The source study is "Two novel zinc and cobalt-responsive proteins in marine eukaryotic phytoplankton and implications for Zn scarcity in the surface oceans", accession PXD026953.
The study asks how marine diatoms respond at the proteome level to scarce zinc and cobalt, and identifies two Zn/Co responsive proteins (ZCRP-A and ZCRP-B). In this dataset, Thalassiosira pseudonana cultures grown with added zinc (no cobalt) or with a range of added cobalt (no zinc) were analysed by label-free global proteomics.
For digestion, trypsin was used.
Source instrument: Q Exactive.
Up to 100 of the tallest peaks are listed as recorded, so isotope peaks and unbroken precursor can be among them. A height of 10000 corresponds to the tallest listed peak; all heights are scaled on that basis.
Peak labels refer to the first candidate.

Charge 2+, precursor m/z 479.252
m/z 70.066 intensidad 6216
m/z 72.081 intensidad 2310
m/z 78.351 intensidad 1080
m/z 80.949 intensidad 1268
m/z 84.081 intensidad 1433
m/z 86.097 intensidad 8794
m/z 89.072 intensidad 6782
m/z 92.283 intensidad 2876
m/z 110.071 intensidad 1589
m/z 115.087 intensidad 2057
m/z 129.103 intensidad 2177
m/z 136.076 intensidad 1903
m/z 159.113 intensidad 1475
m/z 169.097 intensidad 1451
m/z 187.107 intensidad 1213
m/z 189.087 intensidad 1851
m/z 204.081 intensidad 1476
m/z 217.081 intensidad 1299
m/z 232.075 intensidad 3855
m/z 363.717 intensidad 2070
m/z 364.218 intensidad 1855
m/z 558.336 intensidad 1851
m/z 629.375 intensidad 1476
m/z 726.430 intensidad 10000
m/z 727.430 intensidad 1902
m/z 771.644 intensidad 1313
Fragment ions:
  558.336 y5
  629.375 y6
  726.430 y7
  363.717 y7^2
  232.075 b2
  204.081 a2
  169.097 int PA
  70.066 imm P
  86.097 imm L/I
  364.218 y7^2 M+1
  727.430 y7 M+1
First choice: AC(+57.02)PAAIAQR
How sure: likely